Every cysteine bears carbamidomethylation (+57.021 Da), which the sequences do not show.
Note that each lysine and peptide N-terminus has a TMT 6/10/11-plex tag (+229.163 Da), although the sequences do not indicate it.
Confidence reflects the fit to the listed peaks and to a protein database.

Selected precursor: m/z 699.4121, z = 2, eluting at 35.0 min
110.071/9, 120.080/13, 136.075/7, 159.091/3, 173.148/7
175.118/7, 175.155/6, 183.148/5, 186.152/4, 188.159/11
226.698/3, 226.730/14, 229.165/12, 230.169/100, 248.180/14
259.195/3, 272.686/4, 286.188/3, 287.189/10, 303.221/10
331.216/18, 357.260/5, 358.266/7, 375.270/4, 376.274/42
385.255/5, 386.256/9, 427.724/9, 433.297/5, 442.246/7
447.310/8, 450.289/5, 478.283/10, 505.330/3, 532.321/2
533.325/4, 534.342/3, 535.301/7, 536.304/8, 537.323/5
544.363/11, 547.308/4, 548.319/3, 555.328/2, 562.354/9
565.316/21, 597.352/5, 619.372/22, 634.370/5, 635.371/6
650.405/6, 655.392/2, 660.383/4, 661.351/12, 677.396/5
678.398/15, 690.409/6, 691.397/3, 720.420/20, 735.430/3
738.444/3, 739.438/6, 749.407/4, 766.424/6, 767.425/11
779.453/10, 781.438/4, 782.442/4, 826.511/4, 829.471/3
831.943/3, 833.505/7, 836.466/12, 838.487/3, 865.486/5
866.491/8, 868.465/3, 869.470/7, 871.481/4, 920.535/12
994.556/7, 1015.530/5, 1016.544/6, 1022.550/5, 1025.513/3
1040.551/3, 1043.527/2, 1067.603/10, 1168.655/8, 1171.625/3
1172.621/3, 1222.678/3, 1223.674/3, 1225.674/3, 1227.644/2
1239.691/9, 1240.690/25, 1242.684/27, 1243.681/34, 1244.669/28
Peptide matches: {"TFSLTGWK": 0.99}
Modifications: only the fixed ones; Formula: C61[13C]8H106N12[15N]2O16; Precursor mass error: -1.7 ppm; Intensity explained: 44%; Bonds covered: 7 of 7; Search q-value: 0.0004; Measured neutral mass: 1396.810 Da; Stretches of unproven order: none
Ion assignments:
| m/z | ion |
|---|---|
| 120.080 | Imm-F |
| 159.091 | Imm-W |
| 230.169 | cleaved tag |
| 303.221 | a1 |
| 331.216 | b1 |
| 358.266 | y1-H2O |
| 376.274 | y1 |
| 450.289 | a2 |
| 478.283 | b2 |
| 537.323 | a3 |
| 547.308 | b3-H2O |
| 548.319 | b3-H2O+i |
| 562.354 | y2 |
| 565.316 | b3 |
| 619.372 | y3 |
| 650.405 | a4 |
| 660.383 | b4-H2O |
| 678.398 | b4 |
| 690.409 | parent-H2O²⁺ |
| 720.420 | y4 |
| 779.453 | b5 |
| 833.505 | y5 |
| 836.466 | b6 |
| 920.535 | y6 |
| 994.556 | a7 |
| 1022.550 | b7 |
| 1067.603 | y7 |

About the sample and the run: Species sampled: Arabidopsis thaliana. Recorded for this sample: material: whole seedlings. Protein digestion was performed with trypsin. Peptides were fragmented with HCD and the spectra were recorded on Q Exactive.